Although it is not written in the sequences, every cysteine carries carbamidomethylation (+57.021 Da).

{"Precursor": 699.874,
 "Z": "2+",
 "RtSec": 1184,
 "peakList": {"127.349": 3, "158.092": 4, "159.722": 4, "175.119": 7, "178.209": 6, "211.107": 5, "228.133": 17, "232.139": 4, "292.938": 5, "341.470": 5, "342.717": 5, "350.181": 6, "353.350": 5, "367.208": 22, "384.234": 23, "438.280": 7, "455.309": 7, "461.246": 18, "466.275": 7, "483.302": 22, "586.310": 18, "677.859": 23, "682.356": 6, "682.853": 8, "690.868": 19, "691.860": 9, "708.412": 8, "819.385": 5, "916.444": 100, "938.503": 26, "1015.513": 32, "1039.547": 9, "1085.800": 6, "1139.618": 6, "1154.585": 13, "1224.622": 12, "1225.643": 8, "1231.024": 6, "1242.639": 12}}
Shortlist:
* VQRVPQTETQGR [very high, 99%]
Chemical formula: C57H99N21O20
Monoisotopic mass: 1397.7375 Da
Share of listed intensity explained: 75%
Bonds covered: 9 of 11
Precursor neutral mass: 1397.733 Da
Residues whose order the peaks leave open: V1-Q2, T7-E8
Ion assignments: y8 (916.444); y9 (1015.513); b8 (938.503); b3 (384.234); b4 (483.302); b3-17 (367.208); p-18(2+) (690.868); y4 (461.246); y10(2+) (586.310); b2 (228.133); y10-17 (1154.585); b11 (1224.622); b9 (1039.547); b6 (708.412); a4 (455.309); y1 (175.119); b4-17 (466.275); y7 (819.385); b2-17 (211.107); y1-17 (158.092); y2 (232.139)

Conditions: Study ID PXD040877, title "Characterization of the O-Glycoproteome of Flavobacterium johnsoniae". The origin of the sample is Flavobacterium johnsoniae UW101. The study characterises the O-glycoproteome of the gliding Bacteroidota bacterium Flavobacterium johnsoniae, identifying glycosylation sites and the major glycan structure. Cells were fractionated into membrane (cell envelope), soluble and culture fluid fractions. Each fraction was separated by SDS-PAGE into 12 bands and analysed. Sample conditions: strain: UW101; extract: SDS-PAGE gel bands, trypsin digest. The proteins had been digested by trypsin. The instrument was Orbitrap Fusion Lumos.